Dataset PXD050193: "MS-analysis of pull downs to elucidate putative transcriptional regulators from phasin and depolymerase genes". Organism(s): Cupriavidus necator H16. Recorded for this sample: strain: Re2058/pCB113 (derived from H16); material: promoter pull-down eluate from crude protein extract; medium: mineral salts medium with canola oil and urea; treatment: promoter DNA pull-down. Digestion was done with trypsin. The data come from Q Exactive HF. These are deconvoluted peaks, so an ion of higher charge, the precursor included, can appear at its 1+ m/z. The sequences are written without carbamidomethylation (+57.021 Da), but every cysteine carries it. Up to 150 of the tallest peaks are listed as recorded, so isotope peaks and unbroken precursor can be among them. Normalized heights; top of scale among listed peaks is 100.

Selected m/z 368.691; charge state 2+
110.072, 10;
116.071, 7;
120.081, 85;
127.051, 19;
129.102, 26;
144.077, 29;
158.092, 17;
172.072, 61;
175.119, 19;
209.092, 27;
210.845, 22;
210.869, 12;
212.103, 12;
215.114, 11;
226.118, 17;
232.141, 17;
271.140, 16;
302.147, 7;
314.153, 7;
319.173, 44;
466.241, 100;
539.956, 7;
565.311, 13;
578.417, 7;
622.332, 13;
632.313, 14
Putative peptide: NGVFSGR
Probability correct: 99%
Formula: C31H49N11O10; Explained intensity: 70%; Bonds covered: 6 of 6; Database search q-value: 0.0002; Protein: DUF2147 domain-containing protein (H16_A3181, Q0K6W5); Location: 56-62; Precursor neutral mass: 735.367 Da; Order taken from the database: none
Peaks accounted for: 120.081 is immonium F, 144.077 is a2, 158.092 is y1-NH3, 172.072 is b2, 175.119 is y1, 215.114 is y2-NH3, 232.141 is y2, 271.140 is b3, 302.147 is y3-NH3, 319.173 is y3, 466.241 is y4, 565.311 is y5, 622.332 is y6